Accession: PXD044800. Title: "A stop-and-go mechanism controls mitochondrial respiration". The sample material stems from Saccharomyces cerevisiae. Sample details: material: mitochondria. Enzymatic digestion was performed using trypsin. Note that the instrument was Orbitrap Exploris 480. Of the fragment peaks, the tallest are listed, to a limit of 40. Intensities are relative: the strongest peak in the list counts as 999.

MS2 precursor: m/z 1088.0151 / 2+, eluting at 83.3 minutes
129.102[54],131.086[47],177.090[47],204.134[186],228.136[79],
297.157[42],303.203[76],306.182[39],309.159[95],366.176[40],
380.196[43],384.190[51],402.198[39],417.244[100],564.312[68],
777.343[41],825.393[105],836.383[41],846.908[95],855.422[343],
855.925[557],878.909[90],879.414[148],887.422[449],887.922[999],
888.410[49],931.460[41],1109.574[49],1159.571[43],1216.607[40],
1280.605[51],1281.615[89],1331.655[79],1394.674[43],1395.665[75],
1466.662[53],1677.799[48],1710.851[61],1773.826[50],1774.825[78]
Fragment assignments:
| m/z | ion |
|---|---|
| 204.134 | y2 +GK |
| 303.203 | y3 +V |
| 417.244 | y4 +N |
| 564.312 | y5 +F |
| 825.393 | y8 +GGM[+15.9949] |
| 1280.605 | y15 |
| 1773.826 | y20 |
| 887.422 | y20^2 |
| 228.136 | b2 +IN |
| 402.198 | b4 +SS |
| 129.102 | y1-18 |
| 1216.607 | y15-64 |
| 855.422 | y20-64^2 |
| 878.909 | y20-17^2 |
| 297.157 | b3-18 |
| 384.190 | b4-18 |
| 309.159 | int. PPN |
| 380.196 | int. PPNA |
| 855.925 | y20-64^2+i |
| 879.414 | y20-17^2+i |
| 1774.825 | y20+i |
Proposed peptide: INSSPPNANGGGGGGLGGM[+15.9949]FNVGK
ID confidence: 90%
Not ruled out: none in contention
Modifications: oxidation on M19 | Chemical formula: C90H143N29O32S | Theoretical neutral mass: 2174.0175 Da | Matched intensity: 58% | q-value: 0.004 | From protein: Mitochondrial inner membrane m-AAA protease component YTA10 (AFG3, P39925) | Protein positions: 248-271 | Taxon: Saccharomyces cerevisiae | Order not shown by the fragments: I1-N2, P5-N9, G10-L16, G17-M19, G23-K24